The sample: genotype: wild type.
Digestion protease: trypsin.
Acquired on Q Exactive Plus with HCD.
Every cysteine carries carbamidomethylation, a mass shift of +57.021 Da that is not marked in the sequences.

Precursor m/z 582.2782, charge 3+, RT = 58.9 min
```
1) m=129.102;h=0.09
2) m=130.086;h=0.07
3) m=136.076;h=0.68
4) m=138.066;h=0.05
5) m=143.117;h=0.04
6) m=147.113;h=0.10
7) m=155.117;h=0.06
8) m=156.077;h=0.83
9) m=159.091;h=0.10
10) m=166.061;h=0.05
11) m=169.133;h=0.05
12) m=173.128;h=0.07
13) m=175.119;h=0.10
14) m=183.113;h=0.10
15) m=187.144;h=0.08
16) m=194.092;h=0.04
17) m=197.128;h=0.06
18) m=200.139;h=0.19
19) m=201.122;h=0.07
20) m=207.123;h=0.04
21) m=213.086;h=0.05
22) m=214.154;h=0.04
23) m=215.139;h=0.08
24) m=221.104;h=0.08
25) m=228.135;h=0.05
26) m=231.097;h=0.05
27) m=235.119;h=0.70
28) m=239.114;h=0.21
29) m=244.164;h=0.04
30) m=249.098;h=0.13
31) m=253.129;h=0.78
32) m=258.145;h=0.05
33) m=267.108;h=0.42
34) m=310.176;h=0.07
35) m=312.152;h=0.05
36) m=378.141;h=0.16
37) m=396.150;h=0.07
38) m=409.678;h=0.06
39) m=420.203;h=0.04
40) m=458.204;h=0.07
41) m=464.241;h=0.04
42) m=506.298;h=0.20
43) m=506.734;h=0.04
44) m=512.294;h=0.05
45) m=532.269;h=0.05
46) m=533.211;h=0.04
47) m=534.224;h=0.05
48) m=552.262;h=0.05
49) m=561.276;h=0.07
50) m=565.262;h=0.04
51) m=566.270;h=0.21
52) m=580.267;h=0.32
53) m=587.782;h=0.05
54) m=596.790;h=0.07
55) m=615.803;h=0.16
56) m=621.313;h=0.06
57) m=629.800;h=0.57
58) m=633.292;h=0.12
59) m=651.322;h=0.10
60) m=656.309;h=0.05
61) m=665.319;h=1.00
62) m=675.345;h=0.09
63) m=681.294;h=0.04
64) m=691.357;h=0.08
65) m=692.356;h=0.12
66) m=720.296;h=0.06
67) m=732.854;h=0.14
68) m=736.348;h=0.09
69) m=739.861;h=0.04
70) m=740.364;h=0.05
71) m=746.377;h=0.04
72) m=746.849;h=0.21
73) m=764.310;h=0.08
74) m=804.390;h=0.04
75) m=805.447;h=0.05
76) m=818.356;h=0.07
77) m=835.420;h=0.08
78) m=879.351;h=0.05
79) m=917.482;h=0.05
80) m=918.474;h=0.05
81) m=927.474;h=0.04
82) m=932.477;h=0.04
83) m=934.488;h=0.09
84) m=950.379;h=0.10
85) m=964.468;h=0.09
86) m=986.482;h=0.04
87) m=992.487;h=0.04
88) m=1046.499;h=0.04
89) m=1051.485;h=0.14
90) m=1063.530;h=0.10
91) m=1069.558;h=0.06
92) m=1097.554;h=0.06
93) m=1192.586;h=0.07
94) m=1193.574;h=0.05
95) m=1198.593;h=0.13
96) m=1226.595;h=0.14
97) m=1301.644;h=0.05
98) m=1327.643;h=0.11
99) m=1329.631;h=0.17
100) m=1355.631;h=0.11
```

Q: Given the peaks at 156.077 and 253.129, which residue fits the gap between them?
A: Between the peaks lies a gap of 97.052, matching proline (P), for which the residue mass is 97.053.

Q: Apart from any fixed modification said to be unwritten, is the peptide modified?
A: No, none to report.

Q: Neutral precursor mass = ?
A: Neutral mass: 1743.813 Da; formula: (m/z − 1.00728) × 3.

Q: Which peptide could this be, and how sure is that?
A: HEEHERPPFVAYPH
Probability correct: 99%

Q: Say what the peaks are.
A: 665.32: b11(2+) | 156.08: y1 | 253.13: y2 | 235.12: y2-H2O | 136.08: imm. Y | 629.80: b10(2+) | 267.11: b2 | 580.27: b9(2+) | 239.11: a2 | 746.85: b12(2+) | 1329.63: b11 | 378.14: b3-H2O | 249.10: b2-H2O | 675.35: y11(2+) | 818.36: b6 | 396.15: b3 | 458.20: b7(2+) | 409.68: b6(2+) | 1301.64: a11 | 138.07: y1-H2O | 740.36: y12(2+) M+1 | 656.31: b11-H2O(2+) | 927.47: y8 | 739.86: y12(2+) | 464.24: y8(2+) | 533.21: b4 | 804.39: y13(2+) | 506.73: b8(2+)

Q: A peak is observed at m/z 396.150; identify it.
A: The m/z 396.150 peak is b3, meaning the first 3 residues (HEE), charge 1+.

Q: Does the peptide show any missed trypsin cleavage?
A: The peptide contains none.

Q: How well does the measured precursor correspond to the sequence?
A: The m/z should be 582.2779 in theory, so the error is +0.6 ppm.

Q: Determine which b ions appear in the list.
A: b2, b3, b4, b6, b7, b8, b9, b10, b11 and b12.